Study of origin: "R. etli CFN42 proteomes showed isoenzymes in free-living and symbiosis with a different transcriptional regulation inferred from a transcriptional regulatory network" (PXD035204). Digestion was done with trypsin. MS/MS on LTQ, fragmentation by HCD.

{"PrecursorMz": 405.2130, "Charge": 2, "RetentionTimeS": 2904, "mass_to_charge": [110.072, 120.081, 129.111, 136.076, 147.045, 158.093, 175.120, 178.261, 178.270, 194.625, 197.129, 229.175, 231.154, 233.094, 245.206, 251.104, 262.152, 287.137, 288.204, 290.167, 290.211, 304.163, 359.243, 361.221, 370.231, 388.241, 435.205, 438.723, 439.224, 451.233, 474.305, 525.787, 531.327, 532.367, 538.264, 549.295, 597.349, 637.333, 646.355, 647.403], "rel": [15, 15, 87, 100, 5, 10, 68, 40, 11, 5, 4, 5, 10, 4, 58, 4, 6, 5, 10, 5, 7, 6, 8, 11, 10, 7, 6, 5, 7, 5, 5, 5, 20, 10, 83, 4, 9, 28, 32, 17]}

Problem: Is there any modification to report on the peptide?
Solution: Modifications to report: none.

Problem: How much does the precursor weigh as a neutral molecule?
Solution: 808.411 Da, obtained as 2 × (m/z − 1.00728).

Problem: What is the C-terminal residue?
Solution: Arginine, i.e. R.

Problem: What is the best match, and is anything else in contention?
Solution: YDGLVSR
Match confidence: very high, 98%

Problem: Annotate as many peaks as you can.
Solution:
* 136.076 = Imm-Y
* 175.120 = y1
* 646.355 = y6
* 531.327 = y5
* 361.221 = y3
* 158.093 = y1-NH3
* 262.152 = y2
* 474.305 = y4
* 251.104 = a2

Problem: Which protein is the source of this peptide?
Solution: Histidine--tRNA ligase (hisS, Q2KC04), residues 384 to 390.